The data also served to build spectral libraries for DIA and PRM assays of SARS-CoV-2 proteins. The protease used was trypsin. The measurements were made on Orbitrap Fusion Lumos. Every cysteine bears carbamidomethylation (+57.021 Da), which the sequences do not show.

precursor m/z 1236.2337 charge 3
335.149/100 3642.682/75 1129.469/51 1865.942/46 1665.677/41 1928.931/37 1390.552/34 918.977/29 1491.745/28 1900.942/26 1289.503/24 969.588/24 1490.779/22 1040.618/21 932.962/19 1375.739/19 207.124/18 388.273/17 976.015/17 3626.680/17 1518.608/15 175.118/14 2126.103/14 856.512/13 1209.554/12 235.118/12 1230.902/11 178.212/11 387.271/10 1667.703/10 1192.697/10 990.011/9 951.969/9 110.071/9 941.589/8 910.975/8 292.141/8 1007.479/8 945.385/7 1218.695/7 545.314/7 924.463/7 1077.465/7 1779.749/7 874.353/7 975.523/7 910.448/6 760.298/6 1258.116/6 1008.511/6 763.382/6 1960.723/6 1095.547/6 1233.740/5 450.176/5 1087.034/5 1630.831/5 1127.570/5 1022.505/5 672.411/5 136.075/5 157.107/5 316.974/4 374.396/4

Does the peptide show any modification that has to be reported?
Reportable modification: yes; oxidation on M15.

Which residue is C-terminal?
Arginine, R.

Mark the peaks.
175.118 [y1], 335.149 [y2], 450.176 [y3], 760.298 [y5], 874.353 [y6], 945.385 [y7], 1129.469 [y9], 1289.503 [y10], 1390.552 [y11], 1518.608 [y12], 1665.677 [y13], 856.512 [b8], 969.588 [b9], 1040.618 [b10], 1375.739 [b13], 1490.779 [b14], 1928.931 [b18], 157.107 [y1-H2O], 1630.831 [b16-CH4SO], 941.589 [a9], 1900.942 [a18], 207.124 [int(PH-CO)], 235.118 [int(PH)], 292.141 [int(GPH)], 110.071 [imm(H)], 136.075 [imm(Y)]

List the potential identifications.
RPYGVGLLIAGYDDM[Oxidation]GPHIFQTCPSANYFDCR
Assignment confidence: 99%

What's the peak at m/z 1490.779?
m/z 1490.779, ion b14, the first 14 residues (RPYGVGLLIAGYDD), charge 1+.

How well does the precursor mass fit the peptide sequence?
m/z (calc) = 1236.2340; error = -0.3 ppm.

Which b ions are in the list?
b8, b9, b10, b13, b14 and b18.